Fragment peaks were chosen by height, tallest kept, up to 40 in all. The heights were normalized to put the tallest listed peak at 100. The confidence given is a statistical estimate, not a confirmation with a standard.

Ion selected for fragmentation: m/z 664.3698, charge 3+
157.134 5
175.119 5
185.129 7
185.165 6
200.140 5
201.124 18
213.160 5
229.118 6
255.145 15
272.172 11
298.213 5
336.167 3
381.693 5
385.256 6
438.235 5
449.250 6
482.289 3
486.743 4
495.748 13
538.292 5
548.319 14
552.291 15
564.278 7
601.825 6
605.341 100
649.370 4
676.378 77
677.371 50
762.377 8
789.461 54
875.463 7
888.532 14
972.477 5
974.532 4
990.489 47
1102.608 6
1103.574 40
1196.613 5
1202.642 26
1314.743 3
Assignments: 175.119 (y1); 272.172 (y2); 385.256 (y3); 548.319 (y4); 605.341 (y5); 676.378 (y6); 789.461 (y7); 888.532 (y8); 1314.743 (y12); 229.118 (b2); 564.278 (b5); 990.489 (b9); 495.748 (b9++); 1103.574 (b10); 552.291 (b10++); 1202.642 (b11); 601.825 (b11++); 255.145 (y2-NH3); 972.477 (b9-H2O); 486.743 (b9-H2O++); 201.124 (a2); 157.134 (int. IA-CO); 185.129 (int. IA); 185.165 (int. IV-CO); 213.160 (int. IV); 336.167 (int. PTH); 449.250 (int. LPTH)
Assignment: DLPTHLP(+15.99)AEIVIAGYLPR
ID confidence: favoured, 70%
Observed mass: 1990.088 Da

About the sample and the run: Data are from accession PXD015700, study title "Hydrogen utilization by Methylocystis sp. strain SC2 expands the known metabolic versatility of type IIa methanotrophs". The sample was taken from Methylocystis hydrogenophila. Recorded for this sample: strain: SC2; material: cells. Protein cleavage by trypsin. Measured on Q Exactive.